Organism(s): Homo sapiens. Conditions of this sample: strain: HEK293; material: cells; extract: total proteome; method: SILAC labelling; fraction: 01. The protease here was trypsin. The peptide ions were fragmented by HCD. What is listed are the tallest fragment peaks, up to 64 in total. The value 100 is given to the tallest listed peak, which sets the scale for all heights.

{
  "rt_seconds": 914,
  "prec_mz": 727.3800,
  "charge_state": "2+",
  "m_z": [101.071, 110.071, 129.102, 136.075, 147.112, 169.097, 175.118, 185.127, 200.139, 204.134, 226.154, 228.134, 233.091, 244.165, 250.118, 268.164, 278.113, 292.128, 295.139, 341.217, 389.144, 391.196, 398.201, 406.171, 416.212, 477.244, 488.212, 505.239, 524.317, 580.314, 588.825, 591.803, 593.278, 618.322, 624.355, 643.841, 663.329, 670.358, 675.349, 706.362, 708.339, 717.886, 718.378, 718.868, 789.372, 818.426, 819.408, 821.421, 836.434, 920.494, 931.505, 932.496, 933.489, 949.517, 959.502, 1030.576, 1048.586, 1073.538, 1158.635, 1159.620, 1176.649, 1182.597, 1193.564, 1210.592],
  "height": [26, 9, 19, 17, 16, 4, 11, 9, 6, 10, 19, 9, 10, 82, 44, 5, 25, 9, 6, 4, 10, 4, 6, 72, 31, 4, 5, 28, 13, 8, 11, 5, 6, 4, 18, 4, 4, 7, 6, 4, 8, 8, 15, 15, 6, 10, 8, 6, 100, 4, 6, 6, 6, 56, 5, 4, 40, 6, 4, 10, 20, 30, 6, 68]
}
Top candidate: NYQVLPDRSHPK (prob. 99%)
Elemental formula: C64H100N20O19; Theoretical neutral mass: 1452.7474 Da; Precursor error: -1.3 ppm; Explained intensity: 83%; Bond coverage: 9 of 11; Precursor neutral mass: 1452.745 Da
Explained peaks: y1 +K at 147.112; y2 +P at 244.165; y5 +RSH at 624.355; y7 +PD at 836.434; y8 +L at 949.517; y9 +V at 1048.586; y10 +Q at 1176.649; y10^2 at 588.825; y11^2 +Y at 670.358; b2 +NY at 278.113; b3 +Q at 406.171; b4 +V at 505.239; b5 +L at 618.322; b9 at 1073.538; b10 +H at 1210.592; y1-H2O at 129.102; y2-H2O at 226.154; y7-H2O at 818.426; y7-NH3 at 819.408; y8-H2O at 931.505; y8-NH3 at 932.496; y9-H2O at 1030.576; y10-H2O at 1158.635; y10-NH3 at 1159.620; y10-NH3^2 at 580.314; b3-NH3 at 389.144; b4-NH3 at 488.212; b10-NH3 at 1193.564; a2 at 250.118; a4 at 477.244; a10 at 1182.597; precursor-H2O^2 at 718.378; precursor-NH3^2 at 718.868; internal QV-CO at 200.139; internal QV at 228.134; internal YQ at 292.128; internal QVL at 341.217; internal YQV at 391.196; internal PDRSH at 593.278; immonium Q at 101.071; immonium H at 110.071; immonium Y at 136.075